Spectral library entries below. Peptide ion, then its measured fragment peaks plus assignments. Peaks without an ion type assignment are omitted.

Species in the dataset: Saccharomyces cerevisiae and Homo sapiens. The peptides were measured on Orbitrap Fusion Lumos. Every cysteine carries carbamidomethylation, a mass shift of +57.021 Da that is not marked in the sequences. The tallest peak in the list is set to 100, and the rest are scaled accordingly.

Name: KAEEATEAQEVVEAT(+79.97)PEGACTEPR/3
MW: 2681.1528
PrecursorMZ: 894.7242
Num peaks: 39
175.119 18 y1
200.103 7 AQ internal
201.124 6 EV-CO internal
227.104 11 PE internal
229.119 12 EV internal
240.099 7 QE-H2O internal
258.109 5 QE internal
272.173 58 y2
357.179 5 QEV internal
415.700 11 b8^2
458.227 7 b4
479.728 10 b9^2
508.729 39 y9^2
529.265 6 b5
535.248 5 b10-H2O^2
544.252 17 b10^2
550.248 10 y10-H3PO4^2
585.768 14 y11-H3PO4^2
593.788 6 b11^2
630.311 10 b6
662.295 17 y5
733.333 13 y6
759.352 33 b7
790.353 55 y7
830.392 18 b8
919.396 17 y8
958.450 22 b9
1016.450 100 y9
1069.489 12 b10-H2O
1087.492 57 b10
1099.487 37 y10-H3PO4
1170.525 35 y11-H3PO4
1186.561 46 b11
1285.625 13 b12
1299.569 33 y12-H3PO4
1397.535 8 y12
1398.628 18 y13-H3PO4
1568.748 8 b15-H3PO4
1569.757 10 b15-H3PO4+i
Chance of being right: 0.99